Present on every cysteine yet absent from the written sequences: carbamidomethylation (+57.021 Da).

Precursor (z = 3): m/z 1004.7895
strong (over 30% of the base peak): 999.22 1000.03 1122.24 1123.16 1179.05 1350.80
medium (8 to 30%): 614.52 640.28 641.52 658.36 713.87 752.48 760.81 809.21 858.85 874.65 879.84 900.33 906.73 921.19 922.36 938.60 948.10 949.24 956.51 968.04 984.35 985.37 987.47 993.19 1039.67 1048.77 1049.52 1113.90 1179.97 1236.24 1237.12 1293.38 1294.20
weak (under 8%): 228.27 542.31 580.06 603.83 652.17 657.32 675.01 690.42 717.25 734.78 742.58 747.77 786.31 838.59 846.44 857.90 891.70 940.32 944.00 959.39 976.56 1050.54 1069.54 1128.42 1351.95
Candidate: LSLNNDIFEANSDSDQQSETKEDTSPK
Certainty: very likely
Modifications: none
Molecular formula: C123H194N34O54
Theoretical neutral mass: 3011.3480 Da
Error: -0.4 ppm
Explained intensity: 29%
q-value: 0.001
Observed mass: 3011.347 Da
Stretches of unproven order: L1-N4, A10-N11, S12-D13, D15-K27
Peak assignments: 542.31 (b5) | 640.28 (b6-NH3) | 657.32 (b6) | 658.36 (y6-H2O) | 717.25 (b13++) | 760.81 (b14++) | 891.70 (y16++) | 984.35 (y18++) | 999.22 (parent-H2O+++) | 1039.67 (y19-H2O++) | 1048.77 (y19++) | 1122.24 (y20++) | 1236.24 (y22++) | 1293.38 (y23++)

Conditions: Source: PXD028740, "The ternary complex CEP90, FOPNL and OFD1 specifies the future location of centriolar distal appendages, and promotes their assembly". Taxon: Homo sapiens. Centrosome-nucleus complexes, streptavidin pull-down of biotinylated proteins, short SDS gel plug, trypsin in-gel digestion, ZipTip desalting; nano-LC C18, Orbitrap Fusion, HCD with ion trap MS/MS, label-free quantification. Experimental condition: strain: HEK293 Flp-In T-REx; material: centrosome-nucleus complexes; extract: streptavidin pull-down (BioID). Protein cleavage by trypsin. The spectra come from Orbitrap Fusion, and fragmentation was by CID. Expect fragment mass errors of up to 0.5 m/z.